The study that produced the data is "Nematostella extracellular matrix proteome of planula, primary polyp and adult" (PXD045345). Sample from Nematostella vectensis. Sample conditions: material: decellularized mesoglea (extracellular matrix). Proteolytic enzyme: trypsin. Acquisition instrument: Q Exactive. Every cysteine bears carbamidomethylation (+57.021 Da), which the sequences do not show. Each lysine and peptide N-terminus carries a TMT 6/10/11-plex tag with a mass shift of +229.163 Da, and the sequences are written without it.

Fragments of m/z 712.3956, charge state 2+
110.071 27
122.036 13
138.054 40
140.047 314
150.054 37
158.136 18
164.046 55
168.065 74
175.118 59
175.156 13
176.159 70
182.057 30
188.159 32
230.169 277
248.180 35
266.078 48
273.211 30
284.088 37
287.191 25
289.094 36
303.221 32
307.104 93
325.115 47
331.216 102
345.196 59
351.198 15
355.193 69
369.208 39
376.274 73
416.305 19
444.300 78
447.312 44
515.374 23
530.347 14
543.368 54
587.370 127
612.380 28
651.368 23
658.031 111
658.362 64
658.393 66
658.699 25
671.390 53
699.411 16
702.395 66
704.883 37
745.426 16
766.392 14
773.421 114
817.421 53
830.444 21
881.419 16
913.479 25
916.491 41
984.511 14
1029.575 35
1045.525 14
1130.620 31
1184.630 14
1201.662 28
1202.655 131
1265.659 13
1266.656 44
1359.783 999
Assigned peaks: 230.169 (intact tag) | 303.221 (a1) | 331.216 (b1) | 376.274 (y1) | 416.305 (a2) | 444.300 (b2) | 447.312 (y2) | 515.374 (a3) | 530.347 (y3-64) | 543.368 (b3) | 587.370 (y4-64) | 651.368 (y4) | 658.393 (b4) | 702.395 (y5-64) | 745.426 (a5) | 766.392 (y5) | 773.421 (b5) | 817.421 (y6-64) | 830.444 (b6) | 881.419 (y6) | 913.479 (b7-64) | 916.491 (y7-64) | 984.511 (b8-64) | 1029.575 (y8-64)
Best match: TLVDDGM[+15.9949]AK (confidence 99%)
Modifications: oxidation on M7
Formula: C55[13C]8H108N12[15N]2O20S
Theoretical neutral mass: 1422.7794 Da
Explained intensity: 32%
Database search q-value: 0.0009
Organism: Nematostella vectensis
Order not shown by the fragments: none